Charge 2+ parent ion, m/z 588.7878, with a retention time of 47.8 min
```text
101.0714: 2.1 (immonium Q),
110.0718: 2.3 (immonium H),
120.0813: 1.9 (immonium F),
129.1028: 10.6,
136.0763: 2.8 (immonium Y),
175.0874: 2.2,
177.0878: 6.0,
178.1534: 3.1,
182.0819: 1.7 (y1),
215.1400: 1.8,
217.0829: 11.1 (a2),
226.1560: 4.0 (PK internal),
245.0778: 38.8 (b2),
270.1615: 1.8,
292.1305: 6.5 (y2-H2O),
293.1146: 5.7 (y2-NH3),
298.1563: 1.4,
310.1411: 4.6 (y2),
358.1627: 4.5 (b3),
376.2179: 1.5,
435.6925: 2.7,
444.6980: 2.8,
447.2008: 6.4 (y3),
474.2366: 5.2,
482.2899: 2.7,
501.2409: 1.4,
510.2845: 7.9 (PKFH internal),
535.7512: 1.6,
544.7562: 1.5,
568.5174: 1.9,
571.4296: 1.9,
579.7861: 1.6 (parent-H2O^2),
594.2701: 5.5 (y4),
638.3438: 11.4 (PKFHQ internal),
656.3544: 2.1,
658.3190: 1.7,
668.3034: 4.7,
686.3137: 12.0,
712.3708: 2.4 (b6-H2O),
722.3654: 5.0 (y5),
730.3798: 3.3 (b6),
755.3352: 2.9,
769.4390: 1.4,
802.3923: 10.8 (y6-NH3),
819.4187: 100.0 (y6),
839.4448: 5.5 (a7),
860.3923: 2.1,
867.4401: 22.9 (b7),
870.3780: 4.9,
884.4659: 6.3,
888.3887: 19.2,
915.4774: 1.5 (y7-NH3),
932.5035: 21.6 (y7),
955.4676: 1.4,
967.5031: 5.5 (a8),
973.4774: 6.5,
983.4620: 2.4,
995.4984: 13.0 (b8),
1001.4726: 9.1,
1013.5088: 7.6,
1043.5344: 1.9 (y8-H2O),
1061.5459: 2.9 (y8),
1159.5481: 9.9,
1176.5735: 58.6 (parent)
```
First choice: DELPKFHQY, almost certain
PTMs: none; Molecular formula: C55H77N13O16; Explained intensity: 72%; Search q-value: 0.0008; Stretches of unproven order: none

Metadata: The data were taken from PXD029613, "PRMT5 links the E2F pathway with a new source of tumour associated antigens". Sample: Homo sapiens. Recorded for this sample: strain: HCT116; material: colon cancer cells. Was there a digestion step? No, the peptides were measured without protease treatment. Mass spectrometer used: Orbitrap Fusion Lumos.